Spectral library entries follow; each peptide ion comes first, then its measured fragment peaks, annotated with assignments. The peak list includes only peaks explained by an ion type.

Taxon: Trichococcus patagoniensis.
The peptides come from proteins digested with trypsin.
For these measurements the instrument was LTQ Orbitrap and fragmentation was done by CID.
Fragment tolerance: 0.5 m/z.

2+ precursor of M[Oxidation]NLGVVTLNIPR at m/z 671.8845
272.2/50 y2
375.0/80 b3
431.9/28 b4
499.2/28 y4
513.0/14 b5-H2O
513.9/28 b5-NH3
531.0/77 b5
602.2/16 a6
630.0/62 b6
713.2/69 y6 or b7-H2O
731.2/28 b7
812.2/60 y7
827.2/18 b8-NH3
968.3/64 y9
1053.5/36 b10-H2O
1071.2/100 b10
Probability correct: 99%

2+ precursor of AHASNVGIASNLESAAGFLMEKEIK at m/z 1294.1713
580.1/22 b6
637.3/15 b7
722.2/9 a8
732.4/11 b8-H2O
750.3/36 b8
751.5/9 b8 iso1
777.3/12 y6
821.3/37 b9
822.4/6 b9 iso1
890.5/21 y7
891.5/5 y7 iso1
908.2/6 b10
1022.4/7 b11
1094.4/39 y9
1095.4/6 y9 iso1
1110.9/7 y21^2
1135.3/36 b12
1136.3/18 b12 iso1
1145.6/12 y22-H2O^2
1154.8/32 y22^2
1164.4/36 b23^2
1165.3/64 y10
1190.1/100 y23^2
1221.0/56 b24^2
1236.5/16 y11
1237.5/8 y11 iso1
1258.8/11 y24^2
1264.4/67 b13
1323.5/44 y12
1324.6/22 y12 iso1
1422.5/34 b15
1423.5/8 b15 iso1
1452.4/26 y13
1493.6/41 b16
1494.6/18 b16 iso1
1550.6/11 b17
1565.7/11 y14
1679.6/27 y15 or b18-H2O
1697.7/30 b18
1698.7/10 b18 iso1
1766.6/53 y16
1810.8/29 b19
1811.8/6 b19 iso1
1837.8/58 y17
1838.6/53 y17 iso1
1941.6/14 b20
1942.5/11 b20 iso1
1950.7/19 y18
Probability correct: 99%

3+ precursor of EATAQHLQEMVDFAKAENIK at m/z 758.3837
355.1/5 b4-H2O
460.7/17 y8^2
503.2/6 y4
556.1/5 y5-H2O
561.3/9 b10-H2O^2 or b15-H2O^3
567.9/9 y10^2
570.4/7 b10^2
574.3/23 y5
575.2/5 y5 iso1
611.0/9 b11-H2O^2
633.3/12 y11^2
638.2/8 b6
677.1/5 b12^2
691.8/55 y18^3
702.4/15 y6
715.5/33 y19^3
773.3/9 y7
786.6/5 b14^2
818.8/26 y14^2
861.3/11 b8-H2O
879.2/7 b8
887.1/100 y15^2
920.3/23 y8
950.6/22 b17^2
986.6/26 y17^2
990.3/18 b9-H2O
1007.5/13 b18^2
1035.3/29 y9
1139.3/7 b10
1353.4/5 b12
1571.6/8 b14
Probability correct: 99%

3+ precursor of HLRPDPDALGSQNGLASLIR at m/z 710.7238
310.2/14 b5^2
416.2/26 b7^2
486.3/10 y9^2 or b4-H2O
508.2/52 b9^2
536.7/58 b10^2
558.4/12 y11^2
559.3/24 y5
580.3/25 b11^2
615.0/11 y12^2 or b18^3
644.1/45 b12^2
672.4/12 y6
701.3/94 b13^2
729.5/38 y7
730.4/12 y7 iso1
756.3/41 y15^2
786.4/100 b15^2
822.0/60 b16^2
831.2/15 b7
843.3/43 y8
865.3/26 b17^2
902.2/43 b8
922.0/27 b18^2
940.5/16 y18^2
954.5/9 y9-NH3
971.4/28 y9
978.6/48 b19^2
1015.5/42 b9
1016.7/13 b9 iso1
1058.5/8 y10
1098.5/9 y11-NH3
1115.4/39 y11
1299.6/8 y13
Probability correct: 99%

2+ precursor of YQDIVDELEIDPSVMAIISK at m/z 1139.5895
520.1/7 b4
662.1/8 y6
848.3/6 y8
863.1/9 b7
945.4/77 y9
946.5/5 y9 iso1
948.1/3 a8
958.2/13 b8-H2O
976.1/22 b8
1060.5/100 y10
1061.5/9 y10 iso1
1087.3/5 b9-H2O
1105.1/48 b9
1173.3/62 y11
1174.3/13 y11 iso1
1200.2/13 b10-H2O
1218.2/74 b10
1219.3/3 b10 iso1
1284.2/4 y12-H2O
1302.4/65 y12
1333.1/46 b11
1415.5/24 y13
1416.5/10 y13 iso1
1544.5/24 y14
1545.3/4 y14 iso1
1616.4/15 b14
1641.4/8 y15-H2O
1659.5/18 y15
1747.4/5 b15
1758.8/26 y16
1818.4/10 b16
1871.8/5 y17
1986.7/4 y18
Probability correct: 99%

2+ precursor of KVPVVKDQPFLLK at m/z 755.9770
642.4/100 y11^2
651.2/2 b6
691.8/14 y12^2
728.3/4 y6-NH3
745.2/3 y6
766.3/2 b7
842.3/2 y7-H2O
860.2/6 y7
861.4/2 y7 iso1
988.4/7 y8
989.4/1 y8 iso1
1087.5/5 y9
1088.5/1 y9 iso1
1283.5/12 y11
1284.6/2 y11 iso1
Probability correct: 99%